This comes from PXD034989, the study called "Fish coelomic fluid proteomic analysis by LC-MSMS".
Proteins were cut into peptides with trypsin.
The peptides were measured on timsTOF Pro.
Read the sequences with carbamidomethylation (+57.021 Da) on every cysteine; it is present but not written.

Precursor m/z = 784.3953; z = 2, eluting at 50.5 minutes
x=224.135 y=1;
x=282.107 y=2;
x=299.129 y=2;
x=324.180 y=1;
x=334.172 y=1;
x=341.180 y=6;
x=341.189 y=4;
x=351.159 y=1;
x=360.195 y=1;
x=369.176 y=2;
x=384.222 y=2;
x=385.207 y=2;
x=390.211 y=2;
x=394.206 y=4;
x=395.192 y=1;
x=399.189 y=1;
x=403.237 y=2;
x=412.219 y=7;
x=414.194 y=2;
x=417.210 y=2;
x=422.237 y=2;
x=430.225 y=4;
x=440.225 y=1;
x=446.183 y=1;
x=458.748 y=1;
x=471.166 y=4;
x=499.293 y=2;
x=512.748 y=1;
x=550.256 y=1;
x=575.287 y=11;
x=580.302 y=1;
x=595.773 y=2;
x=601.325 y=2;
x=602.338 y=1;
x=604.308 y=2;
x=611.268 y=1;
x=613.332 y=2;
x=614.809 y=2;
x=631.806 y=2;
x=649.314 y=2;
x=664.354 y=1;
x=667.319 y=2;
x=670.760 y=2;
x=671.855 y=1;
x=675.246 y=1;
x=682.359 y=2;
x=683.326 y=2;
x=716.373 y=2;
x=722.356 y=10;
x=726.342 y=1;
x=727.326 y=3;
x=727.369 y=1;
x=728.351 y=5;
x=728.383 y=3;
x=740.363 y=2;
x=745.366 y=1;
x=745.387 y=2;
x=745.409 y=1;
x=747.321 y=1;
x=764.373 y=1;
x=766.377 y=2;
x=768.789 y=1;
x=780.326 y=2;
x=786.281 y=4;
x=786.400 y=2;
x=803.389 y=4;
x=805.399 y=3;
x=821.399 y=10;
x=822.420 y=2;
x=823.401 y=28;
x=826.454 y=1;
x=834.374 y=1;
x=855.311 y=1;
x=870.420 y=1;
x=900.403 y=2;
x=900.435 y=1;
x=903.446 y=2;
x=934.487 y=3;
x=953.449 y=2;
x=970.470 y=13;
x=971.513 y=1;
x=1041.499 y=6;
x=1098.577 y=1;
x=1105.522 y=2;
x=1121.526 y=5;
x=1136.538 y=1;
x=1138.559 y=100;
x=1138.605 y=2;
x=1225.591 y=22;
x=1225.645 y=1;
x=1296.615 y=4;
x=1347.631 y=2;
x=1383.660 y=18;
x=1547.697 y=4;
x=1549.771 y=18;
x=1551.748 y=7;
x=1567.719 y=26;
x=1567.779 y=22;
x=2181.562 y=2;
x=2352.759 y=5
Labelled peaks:
390.21 → y3
412.22 → b5-H2O
417.21 → internal-PAFT
430.23 → b5
512.75 → y9-NH3++
575.29 → y5
580.30 → b7-H2O
683.33 → y13-H2O++
722.36 → y6
727.37 → b8-H2O
745.39 → b8
805.40 → y7-H2O
823.40 → y7
953.45 → y8-NH3
970.47 → y8
1041.50 → y9
1121.53 → y10-NH3
1138.56 → y10
1225.59 → y11
1383.66 → y13
1567.78 → p
Sequence: IASASPAFTFGQTNR (prob. 99%)
Formula: C69H106N20O22 | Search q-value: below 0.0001